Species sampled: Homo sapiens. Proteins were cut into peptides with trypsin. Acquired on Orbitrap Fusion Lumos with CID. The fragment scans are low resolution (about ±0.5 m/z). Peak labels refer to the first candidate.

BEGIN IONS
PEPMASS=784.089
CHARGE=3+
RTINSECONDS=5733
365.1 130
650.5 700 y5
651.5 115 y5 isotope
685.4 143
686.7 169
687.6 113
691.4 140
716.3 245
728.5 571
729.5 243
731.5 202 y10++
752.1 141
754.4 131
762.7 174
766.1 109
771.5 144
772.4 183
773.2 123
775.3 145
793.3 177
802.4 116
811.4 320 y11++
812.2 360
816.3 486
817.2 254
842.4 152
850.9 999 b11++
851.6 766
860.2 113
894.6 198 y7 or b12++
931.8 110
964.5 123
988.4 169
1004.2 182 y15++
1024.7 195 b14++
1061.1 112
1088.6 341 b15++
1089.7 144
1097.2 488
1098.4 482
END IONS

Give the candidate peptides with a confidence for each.
[TMT6plex]-NGLQSC[Carbamidomethyl]PIK[TMT6plex]EDSFLQR (99%)

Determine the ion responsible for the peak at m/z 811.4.
The ion observed at m/z 811.4 is y11++. It represents the last 11 residues (CPIKEDSFLQR), charge 2+.

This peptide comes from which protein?
Epidermal growth factor receptor (EGFR, P00533), residues 1053 to 1068.

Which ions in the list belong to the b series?
b11, b14 and b15.

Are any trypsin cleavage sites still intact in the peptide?
1; cleavage was missed after K9.